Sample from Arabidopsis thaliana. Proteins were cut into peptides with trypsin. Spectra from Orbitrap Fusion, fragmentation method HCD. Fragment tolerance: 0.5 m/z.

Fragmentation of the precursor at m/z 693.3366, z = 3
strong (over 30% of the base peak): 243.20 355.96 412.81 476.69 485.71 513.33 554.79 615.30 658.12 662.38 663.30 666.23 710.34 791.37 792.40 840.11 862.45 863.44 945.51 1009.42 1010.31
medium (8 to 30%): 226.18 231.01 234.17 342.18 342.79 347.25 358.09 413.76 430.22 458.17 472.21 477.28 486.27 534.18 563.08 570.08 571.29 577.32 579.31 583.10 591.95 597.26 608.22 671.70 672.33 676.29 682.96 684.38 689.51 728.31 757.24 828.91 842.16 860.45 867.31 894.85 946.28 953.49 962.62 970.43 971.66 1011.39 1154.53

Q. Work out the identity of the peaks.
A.
m/z 1009.42: y9
m/z 862.45: y8
m/z 662.38: y6
m/z 863.44: y8 isotope
m/z 615.30: b5
m/z 554.79: y10^2+
m/z 710.34: b6-H2O
m/z 1010.31: y9 isotope
m/z 485.71: b8^2+
m/z 791.37: y7
m/z 597.26: b5-H2O
m/z 970.43: b8
m/z 234.17: y2
m/z 953.49: b8-NH3
m/z 728.31: b6 or b13-H2O^2+
m/z 676.29: y12^2+
m/z 347.25: y3

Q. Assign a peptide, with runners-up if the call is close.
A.
1. EKDEIINQVM[Oxidation]AEGEELSK (secure, 99%)

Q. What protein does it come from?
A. Golgin candidate 5 (GC5, Q0WVL7), residues 440 to 457; number of other genes with the same peptide: 3.

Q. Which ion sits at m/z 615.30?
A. The peak at m/z 615.30 belongs to b5, i.e. the first 5 residues (EKDEI), charge 1+.